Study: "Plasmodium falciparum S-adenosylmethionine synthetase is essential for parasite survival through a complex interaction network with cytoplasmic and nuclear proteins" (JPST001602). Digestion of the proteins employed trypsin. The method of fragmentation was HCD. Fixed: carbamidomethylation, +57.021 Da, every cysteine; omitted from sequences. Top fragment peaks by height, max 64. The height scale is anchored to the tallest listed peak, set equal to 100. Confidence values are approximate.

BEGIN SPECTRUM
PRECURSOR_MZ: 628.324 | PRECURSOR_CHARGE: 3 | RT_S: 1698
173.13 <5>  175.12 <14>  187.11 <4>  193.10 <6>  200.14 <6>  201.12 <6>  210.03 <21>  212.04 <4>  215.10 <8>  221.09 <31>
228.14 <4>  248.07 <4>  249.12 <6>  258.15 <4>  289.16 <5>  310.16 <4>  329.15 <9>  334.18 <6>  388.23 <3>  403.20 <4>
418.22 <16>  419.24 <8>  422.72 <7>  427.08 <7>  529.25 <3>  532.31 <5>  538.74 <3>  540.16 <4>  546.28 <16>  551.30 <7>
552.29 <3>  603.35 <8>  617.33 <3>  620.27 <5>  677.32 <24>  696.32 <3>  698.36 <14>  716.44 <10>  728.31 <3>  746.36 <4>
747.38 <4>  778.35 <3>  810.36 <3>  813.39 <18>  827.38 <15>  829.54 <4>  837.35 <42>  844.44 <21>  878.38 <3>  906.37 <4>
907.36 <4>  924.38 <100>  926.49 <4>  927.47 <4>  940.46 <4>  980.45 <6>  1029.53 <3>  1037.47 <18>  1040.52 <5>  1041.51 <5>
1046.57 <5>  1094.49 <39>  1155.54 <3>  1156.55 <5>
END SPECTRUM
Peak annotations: 258.15 y2-NH3 | 422.72 y7 2+ | 728.31 b5 | 747.38 y6 | 827.38 b6 | 844.44 y7 | 926.49 y8-NH3 | 940.46 b7
Peptide candidates:
- GDK(+226.08)SNVLVPSTFHQK [0.35]
- another sequence or form [0.65]
Neutral mass: 1881.950 Da